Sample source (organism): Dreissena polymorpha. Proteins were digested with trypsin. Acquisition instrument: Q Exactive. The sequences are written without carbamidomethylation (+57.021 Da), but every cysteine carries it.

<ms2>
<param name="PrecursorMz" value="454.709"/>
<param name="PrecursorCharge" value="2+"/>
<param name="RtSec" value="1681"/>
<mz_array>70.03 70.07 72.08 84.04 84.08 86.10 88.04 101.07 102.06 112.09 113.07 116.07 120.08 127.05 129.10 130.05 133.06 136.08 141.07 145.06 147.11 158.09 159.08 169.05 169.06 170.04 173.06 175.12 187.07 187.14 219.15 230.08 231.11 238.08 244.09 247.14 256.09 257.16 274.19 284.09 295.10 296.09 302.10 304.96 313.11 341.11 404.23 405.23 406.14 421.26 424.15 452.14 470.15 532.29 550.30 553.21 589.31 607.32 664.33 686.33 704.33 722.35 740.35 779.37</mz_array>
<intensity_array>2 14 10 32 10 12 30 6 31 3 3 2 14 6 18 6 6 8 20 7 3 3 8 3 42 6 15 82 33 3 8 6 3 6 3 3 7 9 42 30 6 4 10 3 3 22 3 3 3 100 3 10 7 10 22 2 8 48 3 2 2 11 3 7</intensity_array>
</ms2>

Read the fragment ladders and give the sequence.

A neutral mass of 907.403 Da follows from the precursor at m/z 454.709 with charge 2+.

y series, read from the C-terminus, starting from water plus a proton (19.018):
y1 175.12: +156.10 = R
y2 274.19: +99.07 = V
y3 421.26: +147.07 = F
y4 550.30: +129.04 = E
y5 607.32: +57.02 = G
y6 722.35: +115.03 = D
y7 779.37: +57.02 = G
Gap between the last y ion and the whole peptide (MH+): 129.04 = E

b series | from N-terminus | start H+ (1.007):
b 187.07: +186.06 = maybe W, or A + D, or E + G; order not shown
b 302.10: +115.03 = D

The peptide in the match is EGDGEFVR, at 907.404 Da by calculation.

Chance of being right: 99%
Annotated peaks: {"72.08": "Imm-V", "84.04": "Imm-E-H2O", "88.04": "Imm-D", "102.06": "a1", "112.09": "Imm-R-NH3", "120.08": "Imm-F", "145.06": "int. GD-CO", "158.09": "y1-NH3", "159.08": "a2", "169.06": "b2-H2O", "173.06": "int. GD", "175.12": "y1", "187.07": "b2", "219.15": "int. FV-CO", "230.08": "int. GDG", "247.14": "int. FV", "257.16": "y2-NH3", "274.19": "y2", "284.09": "b3-H2O", "302.10": "b3", "341.11": "b4-H2O", "404.23": "y3-NH3", "421.26": "y3", "470.15": "b5-H2O", "532.29": "y4-H2O", "550.30": "y4", "589.31": "y5-H2O", "607.32": "y5", "722.35": "y6", "779.37": "y7"}